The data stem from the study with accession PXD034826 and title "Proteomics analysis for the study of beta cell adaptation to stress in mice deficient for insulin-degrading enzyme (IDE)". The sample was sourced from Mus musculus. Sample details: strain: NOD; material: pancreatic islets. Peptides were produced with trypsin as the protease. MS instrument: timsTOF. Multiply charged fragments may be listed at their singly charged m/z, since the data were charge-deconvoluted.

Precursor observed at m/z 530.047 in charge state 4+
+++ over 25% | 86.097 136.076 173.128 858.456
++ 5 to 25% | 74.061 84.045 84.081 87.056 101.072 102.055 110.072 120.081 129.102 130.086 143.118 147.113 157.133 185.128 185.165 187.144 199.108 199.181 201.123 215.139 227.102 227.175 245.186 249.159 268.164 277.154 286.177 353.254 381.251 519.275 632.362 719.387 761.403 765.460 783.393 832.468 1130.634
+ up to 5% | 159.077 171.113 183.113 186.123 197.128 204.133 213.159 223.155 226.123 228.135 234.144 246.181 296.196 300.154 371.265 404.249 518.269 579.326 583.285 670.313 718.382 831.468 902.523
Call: [Carbamidomethyl]-LERPVIHIDQTGENVIVK (prob. 0.70)
Neutral mass: 2116.159 Da
Peak labels: 74.061 [y1 2+]; 84.045 [imm E-H2O]; 84.081 [imm K-NH3]; 86.097 [imm L/I]; 87.056 [imm N]; 101.072 [imm Q]; 102.055 [imm E]; 110.072 [imm H]; 129.102 [y1-H2O]; 130.086 [y1-NH3]; 143.118 [a1]; 147.113 [y1]; 171.113 [b1]; 246.181 [y2]; 277.154 [b4 2+]; 300.154 [b2]; 765.460 [b6]; 831.468 [y15 2+]; 902.523 [b7]; 1130.634 [b9]